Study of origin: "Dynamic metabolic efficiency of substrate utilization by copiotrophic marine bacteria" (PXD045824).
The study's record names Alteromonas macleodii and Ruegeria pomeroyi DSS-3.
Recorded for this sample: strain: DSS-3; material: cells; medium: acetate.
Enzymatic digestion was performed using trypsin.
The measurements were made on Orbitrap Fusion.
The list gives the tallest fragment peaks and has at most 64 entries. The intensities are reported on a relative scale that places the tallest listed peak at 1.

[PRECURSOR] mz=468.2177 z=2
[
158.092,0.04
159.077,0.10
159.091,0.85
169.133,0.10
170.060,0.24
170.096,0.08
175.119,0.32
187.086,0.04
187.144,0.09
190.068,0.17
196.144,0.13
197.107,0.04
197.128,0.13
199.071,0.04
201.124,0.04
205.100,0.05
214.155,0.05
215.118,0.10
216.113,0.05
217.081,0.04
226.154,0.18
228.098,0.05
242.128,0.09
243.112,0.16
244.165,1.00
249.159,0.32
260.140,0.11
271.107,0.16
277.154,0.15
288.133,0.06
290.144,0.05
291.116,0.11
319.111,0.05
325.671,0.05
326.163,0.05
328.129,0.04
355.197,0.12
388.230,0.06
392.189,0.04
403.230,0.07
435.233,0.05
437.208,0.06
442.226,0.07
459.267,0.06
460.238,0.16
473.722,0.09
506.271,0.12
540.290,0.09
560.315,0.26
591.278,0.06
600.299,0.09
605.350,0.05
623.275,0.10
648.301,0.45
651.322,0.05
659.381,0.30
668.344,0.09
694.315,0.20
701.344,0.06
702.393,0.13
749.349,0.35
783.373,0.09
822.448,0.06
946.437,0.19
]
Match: WTGMSEPK
Match confidence: confident
Other possibilities: -
Modified residues: none; Elemental formula: C41H62N10O13S; Theoretical neutral mass: 934.4219 Da; Intensity explained: 38%; Bonds covered: 5 of 7; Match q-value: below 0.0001; Source protein: FeS assembly protein SufB (sufB, Q5LRV0); Protein positions: 73-80; Observed mass: 934.421 Da; Residues the ladder does not order: S5-E6, P7-K8
Ions assigned: 159.091 = imm(W), 226.154 = y2-H2O, 244.165 = y2, 260.140 = a2, 288.133 = b2, 355.197 = y3-H2O, 442.226 = y4-H2O, 460.238 = y4, 591.278 = y5, 648.301 = y6, 749.349 = y7